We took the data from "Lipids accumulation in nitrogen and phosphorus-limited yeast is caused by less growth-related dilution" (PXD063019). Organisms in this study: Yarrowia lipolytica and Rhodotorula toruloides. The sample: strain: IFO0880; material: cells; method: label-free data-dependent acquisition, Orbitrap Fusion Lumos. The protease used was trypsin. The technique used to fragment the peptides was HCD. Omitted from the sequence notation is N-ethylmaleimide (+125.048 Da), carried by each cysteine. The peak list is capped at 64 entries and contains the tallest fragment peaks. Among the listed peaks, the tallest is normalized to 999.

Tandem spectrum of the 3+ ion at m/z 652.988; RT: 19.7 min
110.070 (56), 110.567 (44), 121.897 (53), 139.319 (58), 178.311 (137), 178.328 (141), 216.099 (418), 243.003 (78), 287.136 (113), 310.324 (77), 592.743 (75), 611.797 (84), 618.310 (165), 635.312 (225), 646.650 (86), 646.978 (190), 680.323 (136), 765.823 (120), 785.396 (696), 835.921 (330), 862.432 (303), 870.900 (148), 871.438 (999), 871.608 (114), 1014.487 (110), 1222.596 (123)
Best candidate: SQATPLHHAASEGHAESVK
Conf.: 0.90
Runners-up: none found
Mods: none | Chemical formula: C82H129N27O29 | Explained intensity: 66% | Backbone bonds with an ion: 6 of 18 | Neutral mass: 1955.942 Da | Specificity: one end was not made by the enzyme | Residues the ladder does not order: S1-Q2, P5-L6, H8-A9, A10-K19
Peaks accounted for: 1014.487 y10, 1222.596 y12 +HA, 611.797 y12++, 680.323 y13++ +H, 785.396 y15++ +PL, 835.921 y16++ +T, 871.438 y17++ +A, 216.099 b2 +SQ, 287.136 b3 +A, 862.432 y17-H2O++, 110.070 H immonium